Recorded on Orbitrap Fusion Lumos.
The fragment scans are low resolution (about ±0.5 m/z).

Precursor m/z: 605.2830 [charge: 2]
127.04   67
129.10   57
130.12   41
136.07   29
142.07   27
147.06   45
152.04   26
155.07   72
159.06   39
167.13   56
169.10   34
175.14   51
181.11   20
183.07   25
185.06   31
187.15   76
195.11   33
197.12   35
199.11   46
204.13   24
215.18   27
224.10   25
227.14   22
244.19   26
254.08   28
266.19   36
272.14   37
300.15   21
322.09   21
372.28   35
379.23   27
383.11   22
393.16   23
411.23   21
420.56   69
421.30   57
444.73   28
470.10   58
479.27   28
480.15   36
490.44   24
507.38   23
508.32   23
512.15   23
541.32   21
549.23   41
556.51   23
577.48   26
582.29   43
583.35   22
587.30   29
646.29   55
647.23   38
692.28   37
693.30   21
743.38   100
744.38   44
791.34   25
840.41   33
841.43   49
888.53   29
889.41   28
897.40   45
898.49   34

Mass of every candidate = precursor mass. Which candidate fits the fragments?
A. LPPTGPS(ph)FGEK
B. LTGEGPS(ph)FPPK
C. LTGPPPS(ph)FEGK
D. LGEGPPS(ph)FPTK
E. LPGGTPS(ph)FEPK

C

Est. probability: 0.99
Peak annotations:
mz,ion
147.06,y1
204.13,y2
480.15,y4
647.23,y5
841.43,y7
421.30,y7(2+)
215.18,b2
272.14,b3
129.10,y1-H2O
549.23,y5-H3PO4
646.29,y6-H3PO4
743.38,y7-H3PO4
840.41,y8-H3PO4
897.40,y9-H3PO4
197.12,b2-H2O
254.08,b3-H2O
187.15,a2
244.19,a3
556.51,parent-H3PO4(2+)